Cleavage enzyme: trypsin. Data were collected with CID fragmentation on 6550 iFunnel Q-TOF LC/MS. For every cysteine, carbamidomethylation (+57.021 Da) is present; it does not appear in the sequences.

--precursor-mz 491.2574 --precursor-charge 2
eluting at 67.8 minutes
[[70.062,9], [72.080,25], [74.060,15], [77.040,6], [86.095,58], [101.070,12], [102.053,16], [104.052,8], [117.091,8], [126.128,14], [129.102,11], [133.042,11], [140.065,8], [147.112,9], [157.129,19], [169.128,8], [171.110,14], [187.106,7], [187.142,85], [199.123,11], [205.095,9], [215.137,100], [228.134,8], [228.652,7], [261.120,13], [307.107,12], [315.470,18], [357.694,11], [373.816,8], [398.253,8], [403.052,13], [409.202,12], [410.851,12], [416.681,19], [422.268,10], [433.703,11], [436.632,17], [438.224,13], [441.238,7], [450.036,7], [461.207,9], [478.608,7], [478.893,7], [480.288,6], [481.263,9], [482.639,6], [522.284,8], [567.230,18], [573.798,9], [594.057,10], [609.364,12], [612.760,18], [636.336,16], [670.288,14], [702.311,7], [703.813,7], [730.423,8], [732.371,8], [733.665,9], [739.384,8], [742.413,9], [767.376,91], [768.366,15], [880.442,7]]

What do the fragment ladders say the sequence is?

Precursor record: m/z 491.2574 | charge 2+ | neutral mass 980.500 Da.

y ions in order from the C-terminus, measured from water plus a proton (19.018):
y1 147.112: +128.094 = K
y3 409.202: +262.090 = a gap that may be D + F, or M + M (this step gives no order)
y4 522.284: +113.082 = L/I
y5 636.336: +114.052 = N
y6 767.376: +131.040 = M
y7 880.442: +113.066 = L/I
Spacing between the final y ion and MH+: 101.07 = T

These singly charged ions give only part of the sequence: TLMNL[262.090 Da]K. Leu and Ile weigh the same, so both are written L.

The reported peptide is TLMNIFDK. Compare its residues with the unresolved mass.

262.090 Da is FD, whose residues add up to 262.095.
The whole peptide comes to 980.500 Da, against 980.500 measured.

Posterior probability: 99%
Matched peaks:
147.112	y1+
409.202	y3+
522.284	y4+
636.336	y5+
767.376	y6+
880.442	y7+
215.137	b2+
129.102	y1-H2O+
74.060	a1+
187.142	a2+
228.134	int(NI)
86.095	imm(L/I)
104.052	imm(M)